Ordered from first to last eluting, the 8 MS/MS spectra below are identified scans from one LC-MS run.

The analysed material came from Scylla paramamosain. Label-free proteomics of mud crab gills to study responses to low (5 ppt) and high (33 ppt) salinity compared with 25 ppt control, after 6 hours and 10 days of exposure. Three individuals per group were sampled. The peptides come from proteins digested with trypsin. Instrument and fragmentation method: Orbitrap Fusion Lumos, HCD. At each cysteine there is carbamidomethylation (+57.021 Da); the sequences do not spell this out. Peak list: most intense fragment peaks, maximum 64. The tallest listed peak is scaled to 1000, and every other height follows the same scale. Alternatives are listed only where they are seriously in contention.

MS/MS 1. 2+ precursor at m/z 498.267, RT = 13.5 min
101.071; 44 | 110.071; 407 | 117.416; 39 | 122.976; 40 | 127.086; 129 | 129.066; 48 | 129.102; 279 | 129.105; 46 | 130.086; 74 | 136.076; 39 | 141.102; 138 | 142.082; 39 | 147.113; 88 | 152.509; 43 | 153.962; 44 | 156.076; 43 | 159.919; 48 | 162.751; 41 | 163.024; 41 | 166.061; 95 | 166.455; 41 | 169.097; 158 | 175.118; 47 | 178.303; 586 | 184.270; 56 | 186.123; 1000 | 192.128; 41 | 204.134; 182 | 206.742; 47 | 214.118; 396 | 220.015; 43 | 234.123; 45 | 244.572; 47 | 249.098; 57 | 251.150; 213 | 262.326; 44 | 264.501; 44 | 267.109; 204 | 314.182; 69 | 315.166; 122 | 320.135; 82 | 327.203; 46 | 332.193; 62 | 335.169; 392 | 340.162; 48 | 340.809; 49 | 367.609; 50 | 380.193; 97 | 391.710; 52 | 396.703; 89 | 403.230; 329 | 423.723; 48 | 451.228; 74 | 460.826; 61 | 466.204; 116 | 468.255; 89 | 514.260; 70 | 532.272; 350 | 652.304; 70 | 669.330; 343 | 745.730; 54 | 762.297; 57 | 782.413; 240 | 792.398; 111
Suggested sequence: NVLHEAQGK
P(correct): 99%
Molecular formula: C42H70N14O14
Calculated mass: 994.5196 Da
Order not fixed by the main ion series: N1-V2
Assignments: 101.071 = imm Q | 110.071 = imm H | 129.102 = y1-18 | 130.086 = y1-17 | 147.113 = y1 | 186.123 = a2 | 204.134 = y2 | 214.118 = b2 | 249.098 = HE-18 internal | 251.150 = LH internal | 267.109 = HE internal | 314.182 = y3-18 | 315.166 = y3-17 | 327.203 = b3 | 332.193 = y3 | 335.169 = y6^2 | 380.193 = LHE internal | 391.710 = y7^2 | 396.703 = b7^2 | 403.230 = y4 | 451.228 = LHEA internal | 466.204 = HEAQ internal | 514.260 = y5-18 | 532.272 = y5 | 652.304 = y6-17 | 669.330 = y6 | 782.413 = y7 | 792.398 = b7

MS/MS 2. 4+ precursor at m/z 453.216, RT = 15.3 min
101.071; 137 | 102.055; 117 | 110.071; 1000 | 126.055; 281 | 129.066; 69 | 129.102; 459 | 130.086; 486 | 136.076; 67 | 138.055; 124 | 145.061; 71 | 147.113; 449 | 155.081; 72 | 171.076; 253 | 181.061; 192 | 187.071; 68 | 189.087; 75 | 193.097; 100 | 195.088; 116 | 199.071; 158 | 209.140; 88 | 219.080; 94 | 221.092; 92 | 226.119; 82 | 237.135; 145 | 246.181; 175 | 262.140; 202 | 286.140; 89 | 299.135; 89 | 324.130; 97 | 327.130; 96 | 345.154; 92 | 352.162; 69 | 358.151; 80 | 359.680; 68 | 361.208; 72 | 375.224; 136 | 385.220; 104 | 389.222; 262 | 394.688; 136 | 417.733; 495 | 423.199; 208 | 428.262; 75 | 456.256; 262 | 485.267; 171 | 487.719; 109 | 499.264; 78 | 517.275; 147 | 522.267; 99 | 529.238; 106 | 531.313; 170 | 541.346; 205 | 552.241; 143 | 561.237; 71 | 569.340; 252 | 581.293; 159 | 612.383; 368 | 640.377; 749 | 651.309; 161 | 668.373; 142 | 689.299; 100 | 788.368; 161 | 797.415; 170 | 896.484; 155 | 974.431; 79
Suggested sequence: ESGAM(ox)ADVHVEHGEVVK
P(correct): 90%
Molecular formula: C75H120N22O28S
Calculated mass: 1808.8363 Da
Order not fixed by the main ion series: E1-V8, G13-V15
Assignments: 102.055 = a1 | 110.071 = imm H | 129.102 = y1-18 | 130.086 = y1-17 | 147.113 = y1 | 189.087 = a2 | 199.071 = b2-18 | 246.181 = y2 | 286.140 = ADV internal | 324.130 = EHG internal | 327.130 = b4-18 | 352.162 = DVH internal | 423.199 = ADVH internal | 517.275 = y9^2 | 531.313 = y5 | 668.373 = y6 | 797.415 = y7 | 896.484 = y8
Probably co-isolated: IRDAIAHGYVDK (3+), giving 262.140 = y2 | 361.208 = y3 | 385.220 = b3 | 456.256 = b4 | 569.340 = b5 | 581.293 = y5 | 640.377 = b6

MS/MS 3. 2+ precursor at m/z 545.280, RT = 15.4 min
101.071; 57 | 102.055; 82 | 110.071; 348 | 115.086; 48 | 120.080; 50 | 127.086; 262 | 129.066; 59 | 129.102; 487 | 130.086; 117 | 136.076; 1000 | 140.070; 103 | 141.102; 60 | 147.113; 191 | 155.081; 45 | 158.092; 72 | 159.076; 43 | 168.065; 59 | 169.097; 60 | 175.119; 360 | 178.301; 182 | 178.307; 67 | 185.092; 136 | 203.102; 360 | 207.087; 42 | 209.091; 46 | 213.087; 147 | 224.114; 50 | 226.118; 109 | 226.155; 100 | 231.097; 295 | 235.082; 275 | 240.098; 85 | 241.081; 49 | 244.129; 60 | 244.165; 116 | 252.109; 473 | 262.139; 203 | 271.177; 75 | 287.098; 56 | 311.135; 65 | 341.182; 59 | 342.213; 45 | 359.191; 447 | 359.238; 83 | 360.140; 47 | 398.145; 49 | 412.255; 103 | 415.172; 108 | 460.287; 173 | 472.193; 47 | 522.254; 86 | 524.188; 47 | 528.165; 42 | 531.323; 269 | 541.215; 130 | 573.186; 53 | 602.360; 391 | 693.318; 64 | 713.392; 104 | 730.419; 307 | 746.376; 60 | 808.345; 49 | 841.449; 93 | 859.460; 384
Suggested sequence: TEEQAATAIR
P(correct): 99%
Molecular formula: C44H76N14O18
Calculated mass: 1088.5462 Da
Order not fixed by the main ion series: T1-E2, A8-I9
Assignments: 101.071 = imm Q | 102.055 = imm E | 158.092 = y1-17 | 175.119 = y1 | 203.102 = a2 | 213.087 = b2-18 | 226.118 = AAT-18 internal | 231.097 = b2 | 244.129 = AAT internal | 271.177 = y2-17 | 342.213 = y3-17 | 359.238 = y3 | 360.140 = b3 | 460.287 = y4 | 531.323 = y5 | 602.360 = y6 | 713.392 = y7-17 | 730.419 = y7 | 841.449 = y8-18 | 859.460 = y8

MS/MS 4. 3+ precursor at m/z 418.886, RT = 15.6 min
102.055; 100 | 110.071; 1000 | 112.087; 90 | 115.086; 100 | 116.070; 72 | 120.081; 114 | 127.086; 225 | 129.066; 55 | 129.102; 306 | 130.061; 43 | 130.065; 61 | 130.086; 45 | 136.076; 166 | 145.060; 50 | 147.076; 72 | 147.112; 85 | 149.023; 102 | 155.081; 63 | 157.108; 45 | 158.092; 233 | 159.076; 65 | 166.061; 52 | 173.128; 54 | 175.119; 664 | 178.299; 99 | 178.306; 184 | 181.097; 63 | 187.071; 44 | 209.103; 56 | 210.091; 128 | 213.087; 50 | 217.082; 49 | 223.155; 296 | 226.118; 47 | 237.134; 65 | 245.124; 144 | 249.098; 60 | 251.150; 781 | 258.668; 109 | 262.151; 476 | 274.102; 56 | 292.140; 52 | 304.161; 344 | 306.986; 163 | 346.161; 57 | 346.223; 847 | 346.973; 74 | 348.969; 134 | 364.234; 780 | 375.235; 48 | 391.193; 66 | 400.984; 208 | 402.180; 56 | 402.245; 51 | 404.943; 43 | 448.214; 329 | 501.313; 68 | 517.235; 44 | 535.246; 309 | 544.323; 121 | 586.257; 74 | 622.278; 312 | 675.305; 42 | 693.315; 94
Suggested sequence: HLIPTASSGESR
P(correct): 99%
Molecular formula: C52H87N17O19
Calculated mass: 1253.6364 Da
Order not fixed by the main ion series: H1-L2, P4-T5
Assignments: 102.055 = imm E | 110.071 = imm H | 112.087 = imm R-17 | 145.060 = SG internal | 157.108 = y1-18 | 158.092 = y1-17 | 159.076 = AS internal | 175.119 = y1 | 187.071 = GE internal | 217.082 = ES internal | 223.155 = a2 | 245.124 = y2-17 | 251.150 = b2 | 262.151 = y2 | 274.102 = SGE internal | 346.223 = b3-18 | 364.234 = b3 | 391.193 = y3 | 448.214 = y4 | 517.235 = y5-18 | 535.246 = y5 | 544.323 = b5-18 | 622.278 = y6 | 675.305 = y7-18 | 693.315 = y7

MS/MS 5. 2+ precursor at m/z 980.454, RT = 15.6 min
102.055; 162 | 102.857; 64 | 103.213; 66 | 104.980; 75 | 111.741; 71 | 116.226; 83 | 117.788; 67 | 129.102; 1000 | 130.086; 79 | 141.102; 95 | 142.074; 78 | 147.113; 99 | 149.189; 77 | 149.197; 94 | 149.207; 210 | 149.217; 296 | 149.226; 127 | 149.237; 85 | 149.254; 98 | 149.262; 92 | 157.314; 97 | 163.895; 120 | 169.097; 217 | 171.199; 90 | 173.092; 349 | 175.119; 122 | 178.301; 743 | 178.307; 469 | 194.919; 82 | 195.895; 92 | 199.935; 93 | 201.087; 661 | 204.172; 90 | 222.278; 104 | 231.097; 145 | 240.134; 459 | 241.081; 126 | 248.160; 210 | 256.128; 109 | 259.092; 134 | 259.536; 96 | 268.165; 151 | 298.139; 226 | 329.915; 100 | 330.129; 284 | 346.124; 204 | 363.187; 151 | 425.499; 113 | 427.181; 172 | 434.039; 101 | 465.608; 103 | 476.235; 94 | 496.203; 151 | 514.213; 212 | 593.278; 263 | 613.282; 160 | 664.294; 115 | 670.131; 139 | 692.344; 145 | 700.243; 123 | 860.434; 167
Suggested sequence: AEEEKPAEESPAVTEDTK
P(correct): 90%
Molecular formula: C81H130N20O36
Calculated mass: 1958.8957 Da
Order not fixed by the main ion series: A1-E2, E4-S10, P11-A12, T14-E15
Assignments: 102.055 = imm E | 129.102 = y1-18 | 130.086 = y1-17 | 147.113 = y1 | 173.092 = a2 | 201.087 = b2 | 248.160 = y2 | 256.128 = SPA internal | 268.165 = PAV internal | 298.139 = PAE internal | 330.129 = b3 | 346.124 = EES internal | 363.187 = y3 | 427.181 = PAEE internal | 514.213 = PAEES internal | 593.278 = y5 | 613.282 = PAVTED internal | 692.344 = y6 | 860.434 = y8

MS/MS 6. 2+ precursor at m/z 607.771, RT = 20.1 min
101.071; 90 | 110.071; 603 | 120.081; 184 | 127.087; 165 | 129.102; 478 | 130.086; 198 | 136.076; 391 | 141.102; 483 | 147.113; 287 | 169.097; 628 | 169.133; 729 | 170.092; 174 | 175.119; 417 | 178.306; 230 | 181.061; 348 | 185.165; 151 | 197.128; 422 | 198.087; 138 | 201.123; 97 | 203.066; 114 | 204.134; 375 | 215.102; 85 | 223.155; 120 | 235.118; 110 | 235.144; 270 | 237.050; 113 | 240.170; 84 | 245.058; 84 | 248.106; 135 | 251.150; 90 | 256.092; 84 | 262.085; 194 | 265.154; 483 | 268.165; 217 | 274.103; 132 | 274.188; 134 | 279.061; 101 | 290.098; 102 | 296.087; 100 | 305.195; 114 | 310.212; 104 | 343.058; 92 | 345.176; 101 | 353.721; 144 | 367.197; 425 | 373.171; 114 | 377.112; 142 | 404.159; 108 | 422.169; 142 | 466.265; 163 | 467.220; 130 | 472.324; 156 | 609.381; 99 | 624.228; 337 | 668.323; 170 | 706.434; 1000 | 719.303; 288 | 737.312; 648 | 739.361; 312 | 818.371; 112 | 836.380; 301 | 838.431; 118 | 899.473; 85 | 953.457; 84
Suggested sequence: NM(ox)DVASDVYGK
P(correct): 99%
Molecular formula: C50H79N13O20S
Calculated mass: 1213.5285 Da
Order not fixed by the main ion series: N1-M2, S6-D7
Assignments: 129.102 = y1-18 | 130.086 = y1-17 | 136.076 = imm Y | 147.113 = y1 | 198.087 = b2-64 | 204.134 = y2 | 245.058 = b2-17 | 262.085 = b2 | 367.197 = y3 | 377.112 = b3 | 466.265 = y4 | 668.323 = y6 | 739.361 = y7 | 838.431 = y8 | 953.457 = y9

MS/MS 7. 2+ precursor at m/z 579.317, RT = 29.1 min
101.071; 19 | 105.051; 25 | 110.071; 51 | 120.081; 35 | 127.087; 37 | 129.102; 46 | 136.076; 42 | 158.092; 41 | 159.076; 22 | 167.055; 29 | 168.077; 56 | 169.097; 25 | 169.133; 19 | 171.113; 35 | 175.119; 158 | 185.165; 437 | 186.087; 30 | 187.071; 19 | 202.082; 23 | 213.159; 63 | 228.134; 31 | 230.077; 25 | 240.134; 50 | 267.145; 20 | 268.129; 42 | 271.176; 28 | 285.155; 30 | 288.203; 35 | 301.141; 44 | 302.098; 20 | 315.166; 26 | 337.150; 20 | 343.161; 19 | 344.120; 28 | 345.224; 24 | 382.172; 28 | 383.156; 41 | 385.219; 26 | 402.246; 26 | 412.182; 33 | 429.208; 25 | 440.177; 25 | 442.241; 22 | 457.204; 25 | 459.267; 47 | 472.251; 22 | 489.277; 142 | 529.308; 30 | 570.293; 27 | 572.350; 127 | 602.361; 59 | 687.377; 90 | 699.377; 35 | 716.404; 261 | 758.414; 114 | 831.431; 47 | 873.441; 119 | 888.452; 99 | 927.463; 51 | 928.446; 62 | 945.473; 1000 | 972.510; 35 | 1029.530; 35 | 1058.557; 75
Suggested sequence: VIGGDNLSNLR
P(correct): 99%
Molecular formula: C48H84N16O17
Calculated mass: 1156.6200 Da
Order not fixed by the main ion series: none
Assignments: 158.092 = y1-17 | 171.113 = IG internal | 175.119 = y1 | 185.165 = a2 | 202.082 = SN internal | 213.159 = b2 | 228.134 = NL internal | 230.077 = DN internal | 271.176 = y2-17 | 288.203 = y2 | 315.166 = NLS internal | 343.161 = DNL internal | 344.120 = GGDN internal | 385.219 = y3-17 | 402.246 = y3 | 429.208 = NLSN internal | 472.251 = y4-17 | 489.277 = y4 | 602.361 = y5 | 699.377 = y6-17 | 716.404 = y6 | 831.431 = y7 | 888.452 = y8 | 927.463 = y9-18 | 928.446 = y9-17 | 945.473 = y9 | 1058.557 = y10
Probably co-isolated: QGVDADINGLR (2+), giving 186.087 = b2 | 285.155 = b3 | 345.224 = y3 | 459.267 = y4 | 572.350 = y5 | 687.377 = y6 | 758.414 = y7 | 873.441 = y8 | 972.510 = y9 | 1029.530 = y10

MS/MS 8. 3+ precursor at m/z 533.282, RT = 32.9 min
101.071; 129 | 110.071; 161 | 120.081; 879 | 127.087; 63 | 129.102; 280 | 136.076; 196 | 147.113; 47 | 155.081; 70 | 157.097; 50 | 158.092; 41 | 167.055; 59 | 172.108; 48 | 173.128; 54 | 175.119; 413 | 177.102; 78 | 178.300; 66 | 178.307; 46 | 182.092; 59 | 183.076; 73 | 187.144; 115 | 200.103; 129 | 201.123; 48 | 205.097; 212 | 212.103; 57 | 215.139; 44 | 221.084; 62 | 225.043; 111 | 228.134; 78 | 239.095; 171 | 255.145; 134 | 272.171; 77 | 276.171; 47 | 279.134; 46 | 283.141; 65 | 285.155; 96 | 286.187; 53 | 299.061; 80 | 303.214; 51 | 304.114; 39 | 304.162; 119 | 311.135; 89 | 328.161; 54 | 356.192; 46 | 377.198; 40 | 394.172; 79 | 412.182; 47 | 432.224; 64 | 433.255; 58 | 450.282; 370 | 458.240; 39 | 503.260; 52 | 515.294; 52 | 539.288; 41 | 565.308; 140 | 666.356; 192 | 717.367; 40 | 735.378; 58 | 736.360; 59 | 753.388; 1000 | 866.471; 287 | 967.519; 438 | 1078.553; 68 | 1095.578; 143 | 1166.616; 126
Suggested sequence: FGVQAQTISTDFKR
P(correct): 99%
Molecular formula: C71H112N20O22
Calculated mass: 1596.8260 Da
Order not fixed by the main ion series: F1-G2
Assignments: 101.071 = imm Q | 120.081 = imm F | 129.102 = GV-28 internal | 157.097 = GV internal | 158.092 = y1-17 | 172.108 = QA-28 internal | 173.128 = IS-28 internal | 175.119 = y1 | 177.102 = a2 | 187.144 = TI-28 internal | 200.103 = QA internal | 201.123 = IS internal | 205.097 = b2 | 215.139 = TI internal | 228.134 = VQ internal | 276.171 = a3 | 285.155 = GVQ internal | 286.187 = y2-17 | 303.214 = y2 | 304.114 = STD internal | 304.162 = b3 | 328.161 = QAQ internal | 356.192 = GVQA internal | 377.198 = y6^2 | 432.224 = b4 | 433.255 = y3-17 | 450.282 = y3 | 503.260 = b5 | 539.288 = y9-18^2 | 565.308 = y4 | 666.356 = y5 | 717.367 = y13-17^2 | 735.378 = y6-18 | 736.360 = y6-17 | 753.388 = y6 | 866.471 = y7 | 967.519 = y8 | 1078.553 = y9-17 | 1095.578 = y9 | 1166.616 = y10